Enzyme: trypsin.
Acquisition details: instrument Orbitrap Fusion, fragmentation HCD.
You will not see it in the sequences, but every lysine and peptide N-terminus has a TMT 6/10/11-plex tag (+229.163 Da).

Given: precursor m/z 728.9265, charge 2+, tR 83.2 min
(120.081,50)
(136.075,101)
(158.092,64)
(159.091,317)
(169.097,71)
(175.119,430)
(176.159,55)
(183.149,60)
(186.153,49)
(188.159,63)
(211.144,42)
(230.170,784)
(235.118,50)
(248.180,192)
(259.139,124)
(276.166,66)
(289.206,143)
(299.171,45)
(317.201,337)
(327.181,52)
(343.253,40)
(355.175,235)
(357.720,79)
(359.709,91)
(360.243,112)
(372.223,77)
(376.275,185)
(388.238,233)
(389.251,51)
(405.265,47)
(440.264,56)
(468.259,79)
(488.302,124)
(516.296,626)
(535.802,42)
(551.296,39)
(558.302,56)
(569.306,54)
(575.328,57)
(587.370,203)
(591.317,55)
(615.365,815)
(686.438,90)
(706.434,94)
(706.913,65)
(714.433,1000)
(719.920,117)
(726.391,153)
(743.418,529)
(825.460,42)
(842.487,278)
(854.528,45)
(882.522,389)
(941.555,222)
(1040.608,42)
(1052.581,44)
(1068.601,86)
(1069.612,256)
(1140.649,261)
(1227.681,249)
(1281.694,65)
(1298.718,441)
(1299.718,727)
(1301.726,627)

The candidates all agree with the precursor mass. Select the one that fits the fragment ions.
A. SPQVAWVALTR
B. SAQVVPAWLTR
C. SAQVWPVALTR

SAQVVPAWLTR, option B. Totals of matched b and y ions: 6 for A, 16 for B and 12 for C.

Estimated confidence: 99%
Labelled peaks: 175.119 -> y1 +R, 276.166 -> y2 +T, 389.251 -> y3 +L, 575.328 -> y4 +W, 743.418 -> y6 +PA, 842.487 -> y7 +V, 941.555 -> y8 +V, 1069.612 -> y9 +Q, 1140.649 -> y10 +A, 317.201 -> b1 +S, 388.238 -> b2 +A, 516.296 -> b3 +Q, 615.365 -> b4 +V, 714.433 -> b5 +V, 882.522 -> b7 +PA, 1068.601 -> b8 +W, 158.092 -> y1-NH3, 259.139 -> y2-NH3, 372.223 -> y3-NH3, 558.302 -> y4-NH3, 726.391 -> y6-NH3, 825.460 -> y7-NH3, 1052.581 -> y9-NH3, 289.206 -> a1, 360.243 -> a2, 488.302 -> a3, 587.370 -> a4, 686.438 -> a5, 854.528 -> a7, 1040.608 -> a8, 719.920 -> precursor-H2O^2, 169.097 -> internal PA, 299.171 -> internal AQV, 355.175 -> internal PAW, 468.259 -> internal PAWL, 569.306 -> internal PAWLT, 159.091 -> W immonium, 230.170 -> tag ion